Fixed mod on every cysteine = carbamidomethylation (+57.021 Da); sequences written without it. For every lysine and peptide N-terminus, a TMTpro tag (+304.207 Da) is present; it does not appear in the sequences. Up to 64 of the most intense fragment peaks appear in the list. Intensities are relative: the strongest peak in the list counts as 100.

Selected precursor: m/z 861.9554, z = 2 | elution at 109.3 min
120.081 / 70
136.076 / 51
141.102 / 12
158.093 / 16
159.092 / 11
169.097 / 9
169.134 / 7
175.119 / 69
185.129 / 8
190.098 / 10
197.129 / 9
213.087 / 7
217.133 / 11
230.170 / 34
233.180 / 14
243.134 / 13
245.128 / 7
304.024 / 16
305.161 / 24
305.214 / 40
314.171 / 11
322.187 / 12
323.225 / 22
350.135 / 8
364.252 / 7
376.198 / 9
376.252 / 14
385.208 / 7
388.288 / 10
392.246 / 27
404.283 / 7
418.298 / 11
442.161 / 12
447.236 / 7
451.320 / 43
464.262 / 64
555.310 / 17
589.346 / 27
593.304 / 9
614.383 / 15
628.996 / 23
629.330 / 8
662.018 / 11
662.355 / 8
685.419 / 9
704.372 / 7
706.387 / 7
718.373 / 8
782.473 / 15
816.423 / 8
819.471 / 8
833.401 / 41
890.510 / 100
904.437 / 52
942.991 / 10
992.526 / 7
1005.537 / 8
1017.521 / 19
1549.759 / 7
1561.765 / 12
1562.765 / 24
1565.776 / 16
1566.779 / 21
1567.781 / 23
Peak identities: 175.119 = y1 +R, 322.187 = y2 +F, 464.262 = y4 +AA, 593.304 = y5 +E, 706.387 = y6 +L, 819.471 = y7 +I, 890.510 = y8 +A, 1005.537 = y9 +D, 392.246 = b1 +S, 555.310 = b2 +Y, 718.373 = b3 +Y, 833.401 = b4 +D, 904.437 = b5 +A, 1017.521 = b6 +I, 158.093 = y1-NH3, 305.161 = y2-NH3, 376.198 = y3-NH3, 447.236 = y4-NH3, 364.252 = a1, 185.129 = internal-AI, 243.134 = internal-LE, 314.171 = internal-LEA, 350.135 = internal-YDA, 385.208 = internal-LEAA, 442.161 = internal-YYD, 120.081 = imm F, 136.076 = imm Y, 305.214 = tag ion
ID: SYYDAILEAAFR (prob. 0.99)
Modified residues: only the fixed ones | Calculated monoisotopic mass: 1721.8949 Da | Intensity explained: 59% | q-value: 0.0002 | Measured neutral mass: 1721.896 Da

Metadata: The sample is from Rattus norvegicus. The sample: strain: Wistar (RjHan:WI), male; material: liver; fraction: 1. Digestion was done with trypsin. Acquired on Q Exactive HF with HCD.